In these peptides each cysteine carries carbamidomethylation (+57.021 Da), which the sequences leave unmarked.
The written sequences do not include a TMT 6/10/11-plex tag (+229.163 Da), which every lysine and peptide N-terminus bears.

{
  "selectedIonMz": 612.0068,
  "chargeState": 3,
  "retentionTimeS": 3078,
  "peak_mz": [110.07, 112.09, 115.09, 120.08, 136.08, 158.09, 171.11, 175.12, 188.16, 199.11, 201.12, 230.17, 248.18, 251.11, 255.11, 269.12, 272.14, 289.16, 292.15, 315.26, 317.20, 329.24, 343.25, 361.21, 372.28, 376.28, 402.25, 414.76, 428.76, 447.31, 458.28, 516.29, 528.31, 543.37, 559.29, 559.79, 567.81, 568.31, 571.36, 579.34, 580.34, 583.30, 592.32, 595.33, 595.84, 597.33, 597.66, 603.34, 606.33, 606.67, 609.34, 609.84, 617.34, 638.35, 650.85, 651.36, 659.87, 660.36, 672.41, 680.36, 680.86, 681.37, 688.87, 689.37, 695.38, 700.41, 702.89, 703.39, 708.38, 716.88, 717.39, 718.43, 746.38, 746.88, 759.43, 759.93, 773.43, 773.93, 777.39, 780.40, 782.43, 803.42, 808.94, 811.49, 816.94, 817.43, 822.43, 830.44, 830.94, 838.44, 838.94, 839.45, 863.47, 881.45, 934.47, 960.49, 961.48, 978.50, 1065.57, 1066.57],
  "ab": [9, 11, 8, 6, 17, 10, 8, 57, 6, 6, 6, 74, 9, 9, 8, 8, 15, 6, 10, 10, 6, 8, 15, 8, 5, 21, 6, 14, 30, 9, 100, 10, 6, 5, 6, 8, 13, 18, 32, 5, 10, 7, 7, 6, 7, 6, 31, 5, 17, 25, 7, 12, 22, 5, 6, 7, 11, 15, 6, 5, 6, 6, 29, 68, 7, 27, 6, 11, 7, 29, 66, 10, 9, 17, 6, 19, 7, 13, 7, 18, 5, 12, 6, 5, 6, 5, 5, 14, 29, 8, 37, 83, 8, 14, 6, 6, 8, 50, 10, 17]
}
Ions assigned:
175.12  y1
289.16  y2
402.25  y3
516.29  y4
617.34  y5
780.40  y6
881.45  y7
978.50  y8
567.81  y9^2
688.87  y11^2
746.38  y12^2
343.25  b1
458.28  b2
571.36  b3
700.41  b4
428.76  b5^2
609.34  b8^2
659.87  b9^2
716.88  b10^2
773.43  b11^2
158.09  y1-NH3
272.14  y2-NH3
960.49  y8-H2O
961.48  y8-NH3
559.29  y9-NH3^2
680.36  y11-NH3^2
650.85  b9-H2O^2
315.26  a1
543.37  a3
672.41  a4
606.33  prec-NH3^3
171.11  int(PT-CO)
199.11  int(PT)
112.09  imm. R-NH3
136.08  imm. Y
230.17  cleaved tag
559.79  y9-NH3^2 13C
568.31  y9^2 13C
606.67  prec-NH3^3 13C
651.36  b9-H2O^2 13C
660.36  b9^2 13C
680.86  y11-NH3^2 13C
773.93  b11^2 13C
Top candidate: LDIERPTYTNLNR, secure, 99%
Calculated monoisotopic mass: 1832.9948 Da
Mass error: +2.1 ppm
Matched intensity: 52%
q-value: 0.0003
Termini: one end was not made by the enzyme

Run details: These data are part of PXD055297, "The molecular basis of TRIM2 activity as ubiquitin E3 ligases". The study covers Homo sapiens and Mus musculus. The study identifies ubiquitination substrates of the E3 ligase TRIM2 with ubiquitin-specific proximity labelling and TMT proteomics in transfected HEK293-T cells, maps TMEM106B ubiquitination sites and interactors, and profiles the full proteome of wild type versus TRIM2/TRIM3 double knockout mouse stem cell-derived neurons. enzyme=trypsin. Which fragmentation method? HCD.